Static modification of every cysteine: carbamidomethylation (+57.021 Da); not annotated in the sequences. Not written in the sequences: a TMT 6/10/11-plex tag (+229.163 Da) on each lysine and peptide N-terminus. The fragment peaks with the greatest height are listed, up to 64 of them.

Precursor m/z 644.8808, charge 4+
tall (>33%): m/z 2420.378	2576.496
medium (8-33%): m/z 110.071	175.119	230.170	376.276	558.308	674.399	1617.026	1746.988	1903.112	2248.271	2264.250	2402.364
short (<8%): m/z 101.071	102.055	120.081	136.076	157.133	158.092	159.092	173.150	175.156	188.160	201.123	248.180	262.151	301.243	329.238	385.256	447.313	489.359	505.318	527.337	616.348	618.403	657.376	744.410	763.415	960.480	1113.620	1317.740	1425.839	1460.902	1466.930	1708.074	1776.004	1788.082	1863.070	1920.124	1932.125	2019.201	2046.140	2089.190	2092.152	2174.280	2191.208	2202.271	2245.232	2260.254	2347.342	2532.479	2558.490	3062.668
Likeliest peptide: VGGDVTSDKLKDWLISR - very strong, 99%
PTMs: only the fixed ones
Formula: C107[13C]12H197N26[15N]3O33
Calculated mass: 2575.4942 Da
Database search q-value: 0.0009
Protein: Leucine--tRNA ligase, mitochondrial (LARS2, Q15031)
Protein positions: 435-451
Observed mass: 2575.494 Da
Order not fixed by the main ion series: G2-D4, T6-D8, L10-K11
Fragment annotation:
| m/z | ion |
|---|---|
| 175.119 | y1 |
| 262.151 | y2 |
| 674.399 | y5 |
| 1617.026 | y9 |
| 1920.124 | y12 |
| 2019.201 | y13 |
| 2248.271 | y16 |
| 329.238 | b1 |
| 558.308 | b4 |
| 657.376 | b5 |
| 960.480 | b8 |
| 1317.740 | b9 |
| 1788.082 | b11 |
| 1903.112 | b12 |
| 2089.190 | b13 |
| 2202.271 | b14 |
| 158.092 | y1-NH3 |
| 301.243 | a1 |
| 2174.280 | a14 |
| 2576.496 | precursor |
| 159.092 | imm. W |
| 230.170 | cleaved tag |

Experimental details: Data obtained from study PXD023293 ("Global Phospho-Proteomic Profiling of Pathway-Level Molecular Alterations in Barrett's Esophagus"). The biological material was derived from Homo sapiens. The sample: material: esophageal biopsy; multiplexed: Barrett's esophagus, paired adjacent normal and non-Barrett's control biopsies. Peptides were produced with trypsin as the protease. Acquisition instrument: Q Exactive HF-X. Fragment m/z values are singly charged equivalents where a charge could be assigned, and as recorded otherwise.